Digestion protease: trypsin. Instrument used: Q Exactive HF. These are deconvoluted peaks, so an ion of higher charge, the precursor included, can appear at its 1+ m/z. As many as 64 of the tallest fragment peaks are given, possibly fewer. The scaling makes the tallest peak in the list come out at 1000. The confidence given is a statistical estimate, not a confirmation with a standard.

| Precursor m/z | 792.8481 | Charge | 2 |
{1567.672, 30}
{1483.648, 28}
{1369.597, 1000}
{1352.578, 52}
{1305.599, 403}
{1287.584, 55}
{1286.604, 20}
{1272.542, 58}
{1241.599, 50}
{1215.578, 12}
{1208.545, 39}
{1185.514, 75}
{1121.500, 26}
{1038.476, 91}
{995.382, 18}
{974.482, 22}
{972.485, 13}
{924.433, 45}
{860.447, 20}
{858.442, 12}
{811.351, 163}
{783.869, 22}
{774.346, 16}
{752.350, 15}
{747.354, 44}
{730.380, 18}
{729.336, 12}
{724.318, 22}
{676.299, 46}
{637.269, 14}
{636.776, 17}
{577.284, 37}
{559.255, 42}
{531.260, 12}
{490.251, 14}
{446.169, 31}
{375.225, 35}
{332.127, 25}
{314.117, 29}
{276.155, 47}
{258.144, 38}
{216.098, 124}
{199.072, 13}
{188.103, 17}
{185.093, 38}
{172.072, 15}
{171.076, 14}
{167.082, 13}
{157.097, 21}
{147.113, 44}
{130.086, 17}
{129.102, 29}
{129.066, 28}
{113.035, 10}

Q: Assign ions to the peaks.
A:
147.11: y1
276.16: y2
375.23: y3
490.25: y4
577.28: y5
724.32: y6
811.35: y7
924.43: y8
1038.48: y9
1185.51: y10
1272.54: y11
636.78: y11²⁺
1369.60: y12
1483.65: y13
216.10: b2
774.35: b7
129.10: y1-H2O
130.09: y1-NH3
258.14: y2-H2O
747.35: y7-CH4SO
974.48: y9-CH4SO
1208.55: y11-CH4SO
1305.60: y12-CH4SO
1352.58: y12-NH3
676.30: y12-H2O²⁺
199.07: b2-NH3
188.10: a2
157.10: internal PS-CO
167.08: internal PS-H2O
185.09: internal PS
314.12: internal PSM(ox)-H2O
332.13: internal PSM(ox)
446.17: internal NPSM(ox)
559.26: internal PSM(ox)NL

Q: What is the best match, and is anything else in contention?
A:
- TNPSM(ox)NLSM(ox)SDVEK (firm, 99%)

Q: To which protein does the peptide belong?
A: Actin-related protein 7 (ARP7, Q8L4Y5), residues 184 to 197 (shared; other genes: 1).

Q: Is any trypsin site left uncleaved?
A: No site was missed.

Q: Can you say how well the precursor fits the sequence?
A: We calculate m/z 792.8476, so the error is +0.6 ppm.